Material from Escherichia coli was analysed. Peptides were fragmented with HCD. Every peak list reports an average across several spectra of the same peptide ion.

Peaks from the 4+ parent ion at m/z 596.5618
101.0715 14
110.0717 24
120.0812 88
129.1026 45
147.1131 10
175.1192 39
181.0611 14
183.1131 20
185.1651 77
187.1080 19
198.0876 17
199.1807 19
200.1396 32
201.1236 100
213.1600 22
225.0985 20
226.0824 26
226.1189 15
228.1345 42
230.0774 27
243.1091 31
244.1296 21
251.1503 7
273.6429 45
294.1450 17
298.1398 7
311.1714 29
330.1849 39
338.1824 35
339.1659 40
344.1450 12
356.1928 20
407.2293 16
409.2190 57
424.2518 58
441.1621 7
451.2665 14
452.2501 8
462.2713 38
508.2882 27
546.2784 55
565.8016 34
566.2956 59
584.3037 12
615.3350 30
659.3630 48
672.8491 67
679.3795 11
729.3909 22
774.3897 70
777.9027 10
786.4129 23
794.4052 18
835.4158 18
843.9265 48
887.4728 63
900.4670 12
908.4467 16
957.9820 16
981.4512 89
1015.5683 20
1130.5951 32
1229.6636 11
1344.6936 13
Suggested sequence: QNLLDIDNLDVDKLDIHAYR, probability 0.99
Mods: none
Formula: C104H167N29O35
Fragment matches:
101.0715 14 a1
110.0717 24 imm H
120.0812 88 unassigned
129.1026 45 unassigned
147.1131 10 unassigned
175.1192 39 y1
181.0611 14 unassigned
183.1131 20 unassigned
185.1651 77 unassigned
187.1080 19 unassigned
198.0876 17 unassigned
199.1807 19 unassigned
200.1396 32 internal NL-CO
201.1236 100 unassigned
213.1600 22 unassigned
225.0985 20 b2-H2O
226.0824 26 b2-NH3
226.1189 15 unassigned
228.1345 42 internal NL
230.0774 27 internal DN
243.1091 31 b2
244.1296 21 internal DK
251.1503 7 internal IH
273.6429 45 y4²⁺
294.1450 17 unassigned
298.1398 7 unassigned
311.1714 29 unassigned
330.1849 39 y5²⁺
338.1824 35 y2
339.1659 40 b3-NH3
344.1450 12 internal DID
356.1928 20 b3
407.2293 16 unassigned
409.2190 57 y3
424.2518 58 unassigned
441.1621 7 unassigned
451.2665 14 b4-H2O
452.2501 8 b4-NH3
462.2713 38 unassigned
508.2882 27 y8²⁺
546.2784 55 y4
565.8016 34 y9²⁺
566.2956 59 b5-H2O
584.3037 12 b5
615.3350 30 y10²⁺
659.3630 48 y5
672.8491 67 y11²⁺
679.3795 11 b6-H2O
729.3909 22 y12²⁺
774.3897 70 y6
777.9027 10 y13-NH3²⁺
786.4129 23 y13²⁺
794.4052 18 b7-H2O
835.4158 18 y14-NH3²⁺
843.9265 48 y14²⁺
887.4728 63 y7
900.4670 12 y15²⁺
908.4467 16 b8-H2O
957.9820 16 y16²⁺
981.4512 89 unassigned
1015.5683 20 y8
1130.5951 32 y9
1229.6636 11 y10
1344.6936 13 y11